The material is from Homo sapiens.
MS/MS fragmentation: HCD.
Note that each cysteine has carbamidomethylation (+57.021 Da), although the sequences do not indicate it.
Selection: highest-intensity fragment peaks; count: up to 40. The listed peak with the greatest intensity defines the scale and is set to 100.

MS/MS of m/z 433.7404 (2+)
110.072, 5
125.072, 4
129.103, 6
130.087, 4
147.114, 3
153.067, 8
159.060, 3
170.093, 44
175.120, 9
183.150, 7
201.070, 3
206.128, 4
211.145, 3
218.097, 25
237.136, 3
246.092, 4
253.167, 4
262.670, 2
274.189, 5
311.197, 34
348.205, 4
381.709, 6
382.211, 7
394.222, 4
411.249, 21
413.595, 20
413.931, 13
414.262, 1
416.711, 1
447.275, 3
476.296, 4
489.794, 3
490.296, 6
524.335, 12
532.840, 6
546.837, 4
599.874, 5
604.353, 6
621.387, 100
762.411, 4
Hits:
1) NMPLHVR (secure, 99%)
Molecular formula: C37H63N13O9S; Calculated mass: 865.4592 Da; Precursor error: +8.1 ppm; From protein: Partitioning defective 3 homolog (PARD3, Q8TEW0); Species: Homo sapiens; Residues the ladder does not order: N1-M2
What each peak is: 175.12 y1 | 274.19 y2 | 411.25 y3 | 524.34 y4 | 262.67 y4 2+ | 621.39 y5 | 311.20 y5 2+ | 246.09 b2 | 394.22 y3-NH3 | 218.10 a2 | 183.15 internal-PL-CO | 211.15 internal-PL | 237.14 internal-HV | 348.21 internal-PLH | 447.28 internal-PLHV | 110.07 Imm-H